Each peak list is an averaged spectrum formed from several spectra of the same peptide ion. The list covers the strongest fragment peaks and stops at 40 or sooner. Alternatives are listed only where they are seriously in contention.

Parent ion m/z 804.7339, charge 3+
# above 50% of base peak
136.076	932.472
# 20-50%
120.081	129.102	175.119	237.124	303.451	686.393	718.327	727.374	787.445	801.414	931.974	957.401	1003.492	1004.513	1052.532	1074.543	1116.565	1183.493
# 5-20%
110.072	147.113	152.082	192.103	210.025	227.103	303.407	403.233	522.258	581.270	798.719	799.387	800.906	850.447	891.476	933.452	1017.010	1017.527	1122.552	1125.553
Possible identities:
1. YTDGIYVFWSKGEEATVYKR: 90%
Molecular formula: C113H162N26O33
Backbone bonds with an ion: 8 of 19
Residues the ladder does not order: Y1-T2, G4-I5, W9-K11, G12-K19
Peak labels:
| m/z | ion |
|---|---|
| 175.119 | y1 |
| 1052.532 | y9 |
| 727.374 | y12(2+) |
| 800.906 | y13(2+) |
| 850.447 | y14(2+) |
| 931.974 | y15(2+) |
| 1017.010 | y17(2+) |
| 1074.543 | y18(2+) |
| 1116.565 | y19-17(2+) |
| 237.124 | a2 |
| 798.719 | precursor-18(3+) |
| 120.081 | imm(F) |
| 136.076 | imm(Y) |
| 801.414 | y13(2+) M+1 |
| 932.472 | y15(2+) M+1 |
| 1017.527 | y17(2+) M+1 |

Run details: The sample analysed here came from Escherichia coli. Fragmentation method: HCD.